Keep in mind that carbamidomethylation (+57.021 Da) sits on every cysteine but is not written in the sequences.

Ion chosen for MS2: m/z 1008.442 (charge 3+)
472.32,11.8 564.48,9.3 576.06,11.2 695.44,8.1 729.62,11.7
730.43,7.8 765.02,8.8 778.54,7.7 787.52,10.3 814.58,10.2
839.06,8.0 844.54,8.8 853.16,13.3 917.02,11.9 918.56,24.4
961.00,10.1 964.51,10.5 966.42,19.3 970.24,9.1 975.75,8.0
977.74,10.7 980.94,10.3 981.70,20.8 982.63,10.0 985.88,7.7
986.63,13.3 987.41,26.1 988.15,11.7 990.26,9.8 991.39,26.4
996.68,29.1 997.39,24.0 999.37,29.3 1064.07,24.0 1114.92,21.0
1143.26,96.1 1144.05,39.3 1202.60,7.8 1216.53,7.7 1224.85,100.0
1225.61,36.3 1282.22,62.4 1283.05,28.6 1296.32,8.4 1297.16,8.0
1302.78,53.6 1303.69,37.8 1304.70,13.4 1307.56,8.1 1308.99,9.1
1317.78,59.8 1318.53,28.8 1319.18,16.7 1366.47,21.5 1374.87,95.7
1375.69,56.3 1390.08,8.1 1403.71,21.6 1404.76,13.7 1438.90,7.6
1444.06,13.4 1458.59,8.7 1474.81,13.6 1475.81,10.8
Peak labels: {"y9+": 964.51, "y10++": 564.48, "y13++": 729.62, "y14++": 765.02, "y16++": 918.56, "y18++": 1064.07, "y19++": 1114.92, "y20++": 1143.26, "y21++": 1224.85, "y22++": 1282.22, "y23++": 1317.78, "y24++": 1374.87, "y24+++": 917.02, "y25++": 1438.90, "b5+": 576.06}
Proposed sequence: M(ox)QNADYGTYQCFATNDYGTSLSKPFK [high]
Mods: oxidation on M1
Formula: C132H191N33O45S2
Calculated mass: 3022.3113 Da
Cleavages seen: 13 of 25
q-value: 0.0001
Precursor neutral mass: 3022.304 Da

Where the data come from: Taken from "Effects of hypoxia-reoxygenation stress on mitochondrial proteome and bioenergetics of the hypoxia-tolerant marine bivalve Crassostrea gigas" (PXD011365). Source species: Magallana gigas. Experimental condition: material: gill mitochondria; extract: phosphoprotein-enriched mitochondrial proteins. Digest: trypsin. Fragment m/z values are accurate only to about 0.5.